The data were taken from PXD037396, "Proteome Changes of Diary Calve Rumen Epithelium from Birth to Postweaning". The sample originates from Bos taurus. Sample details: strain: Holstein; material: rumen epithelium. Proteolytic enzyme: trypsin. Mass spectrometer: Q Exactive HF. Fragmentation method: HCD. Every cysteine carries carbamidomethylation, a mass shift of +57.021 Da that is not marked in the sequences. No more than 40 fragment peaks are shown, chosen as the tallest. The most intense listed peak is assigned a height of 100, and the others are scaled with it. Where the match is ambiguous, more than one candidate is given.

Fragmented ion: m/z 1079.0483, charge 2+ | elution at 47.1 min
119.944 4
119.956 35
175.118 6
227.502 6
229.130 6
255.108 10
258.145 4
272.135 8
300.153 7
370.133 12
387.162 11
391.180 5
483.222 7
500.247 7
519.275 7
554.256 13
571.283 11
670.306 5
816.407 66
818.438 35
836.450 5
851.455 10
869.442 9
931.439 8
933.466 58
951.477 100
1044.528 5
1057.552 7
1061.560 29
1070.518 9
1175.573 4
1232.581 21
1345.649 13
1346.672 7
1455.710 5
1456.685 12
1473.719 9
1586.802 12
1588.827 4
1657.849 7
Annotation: 391.18 -> y3 +DEK; 519.28 -> y4 +K; 816.41 -> y7 +PAE; 931.44 -> y8 +D; 1044.53 -> y9 +L; 1175.57 -> y10 +M; 1232.58 -> y11 +G; 1345.65 -> y12 +L; 1473.72 -> y13 +Q; 1586.80 -> y14 +I; 1657.85 -> y15 +A; 272.14 -> b2 +NR(+0.98); 387.16 -> b3 +D; 500.25 -> b4 +L; 571.28 -> b5 +A; 258.15 -> y2-H2O; 1455.71 -> y13-H2O; 1456.69 -> y13-NH3; 255.11 -> b2-NH3; 370.13 -> b3-NH3; 483.22 -> b4-NH3; 554.26 -> b5-NH3; 1070.52 -> prec-NH3^2; 300.15 -> internal-DLA; 670.31 -> internal-PAEKDE
Call: NR(+0.98)DLAIQLGMLDPAEKDEK - confident
Mods: citrullination on R2 | Chemical formula: C91H153N25O33S | Share of listed intensity explained: 46% | Observed mass: 2156.082 Da